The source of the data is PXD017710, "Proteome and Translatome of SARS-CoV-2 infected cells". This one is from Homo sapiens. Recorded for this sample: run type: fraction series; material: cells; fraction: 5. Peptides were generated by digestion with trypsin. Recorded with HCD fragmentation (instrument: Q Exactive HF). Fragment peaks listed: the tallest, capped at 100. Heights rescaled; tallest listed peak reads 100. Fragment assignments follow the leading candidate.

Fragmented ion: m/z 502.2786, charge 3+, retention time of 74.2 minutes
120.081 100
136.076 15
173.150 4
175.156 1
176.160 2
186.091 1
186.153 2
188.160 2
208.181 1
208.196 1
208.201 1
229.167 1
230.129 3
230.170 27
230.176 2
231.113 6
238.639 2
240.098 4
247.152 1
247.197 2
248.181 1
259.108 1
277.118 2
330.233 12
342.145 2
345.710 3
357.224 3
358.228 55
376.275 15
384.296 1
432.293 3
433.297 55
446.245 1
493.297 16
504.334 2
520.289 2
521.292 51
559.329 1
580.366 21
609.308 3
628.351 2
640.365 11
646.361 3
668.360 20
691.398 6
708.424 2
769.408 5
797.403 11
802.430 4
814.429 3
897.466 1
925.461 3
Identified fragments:
376.275 → y(1)+
433.297 → y(2)+
580.366 → y(3)+
708.424 → y(4)+
358.228 → b(1)+
521.292 → b(2)+
668.360 → b(3)+
797.403 → b(4)+
925.461 → b(5)+
691.398 → y(4)-NH3+
330.233 → a(1)+
493.297 → a(2)+
640.365 → a(3)+
769.408 → a(4)+
897.466 → a(5)+
259.108 → internal-FE-H2O
277.118 → internal-FE
120.081 → imm F
136.076 → imm Y
230.170 → tag ion
Candidate sequences:
- (tmt)-QYFEQFGK(tmt) (99%)
Mods: a TMT 6/10/11-plex tag on the N-terminus and a TMT 6/10/11-plex tag on K8; Chemical formula: C66[13C]8H107N13[15N]2O18; Calculated mass: 1503.8128 Da; Precursor error: +0.8 ppm; Explained intensity: 86%; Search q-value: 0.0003; Precursor neutral mass: 1503.814 Da